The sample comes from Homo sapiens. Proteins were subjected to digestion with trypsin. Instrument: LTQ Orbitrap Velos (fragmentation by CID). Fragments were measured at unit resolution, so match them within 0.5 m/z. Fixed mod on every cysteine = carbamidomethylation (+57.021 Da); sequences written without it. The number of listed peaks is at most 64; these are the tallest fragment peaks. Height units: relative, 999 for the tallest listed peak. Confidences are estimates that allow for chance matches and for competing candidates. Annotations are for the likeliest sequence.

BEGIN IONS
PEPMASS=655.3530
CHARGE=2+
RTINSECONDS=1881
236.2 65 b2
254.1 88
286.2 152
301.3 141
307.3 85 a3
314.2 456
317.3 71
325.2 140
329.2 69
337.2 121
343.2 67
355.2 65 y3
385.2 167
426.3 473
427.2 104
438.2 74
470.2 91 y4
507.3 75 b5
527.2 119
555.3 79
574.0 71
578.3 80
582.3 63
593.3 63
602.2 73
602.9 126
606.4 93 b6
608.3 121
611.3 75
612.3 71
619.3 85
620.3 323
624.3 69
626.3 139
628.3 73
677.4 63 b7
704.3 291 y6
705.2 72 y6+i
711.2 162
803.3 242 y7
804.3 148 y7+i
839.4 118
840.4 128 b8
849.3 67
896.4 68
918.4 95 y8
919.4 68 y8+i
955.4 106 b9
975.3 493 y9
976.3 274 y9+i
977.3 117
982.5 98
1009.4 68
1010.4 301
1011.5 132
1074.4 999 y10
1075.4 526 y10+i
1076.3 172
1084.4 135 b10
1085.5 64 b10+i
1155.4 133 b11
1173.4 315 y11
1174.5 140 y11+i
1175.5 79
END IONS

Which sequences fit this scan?
K(+8.01)VVGDVAYDEAK(+8.01) [0.99]

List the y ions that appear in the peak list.
y3, y4, y6, y7, y8, y9, y10 and y11.

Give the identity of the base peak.
At m/z 1074.4 the ion is y10, which denotes the last 10 residues (VGDVAYDEAK), charge 1+.

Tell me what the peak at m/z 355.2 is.
Identity of m/z 355.2: y3 - the last 3 residues (EAK), charge 1+.